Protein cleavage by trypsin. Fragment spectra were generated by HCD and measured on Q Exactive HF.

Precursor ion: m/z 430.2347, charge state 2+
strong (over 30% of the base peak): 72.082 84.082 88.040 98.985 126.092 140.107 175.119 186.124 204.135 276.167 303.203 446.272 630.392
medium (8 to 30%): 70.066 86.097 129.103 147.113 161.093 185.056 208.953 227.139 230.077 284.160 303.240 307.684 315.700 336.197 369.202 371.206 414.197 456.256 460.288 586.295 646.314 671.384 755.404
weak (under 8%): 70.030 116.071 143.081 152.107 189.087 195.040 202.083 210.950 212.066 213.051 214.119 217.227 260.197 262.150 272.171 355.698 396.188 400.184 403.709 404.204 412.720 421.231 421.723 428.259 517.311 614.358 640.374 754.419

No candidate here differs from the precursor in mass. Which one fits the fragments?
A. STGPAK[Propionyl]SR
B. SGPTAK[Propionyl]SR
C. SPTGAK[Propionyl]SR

Answer: A
Tally of matched b and y ions: 10 for A, 5 for B and 5 for C.

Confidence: 0.90
Assignments:
- 175.119: y1
- 262.150: y2
- 446.272: y3
- 517.311: y4
- 614.358: y5
- 307.684: y5(2+)
- 671.384: y6
- 336.197: y6(2+)
- 189.087: b2
- 414.197: b5
- 428.259: y3-18
- 754.419: y7-18
- 755.404: y7-17
- 396.188: b5-18
- 161.093: a2
- 421.231: prec-18(2+)
- 421.723: prec-17(2+)
- 70.066: immonium P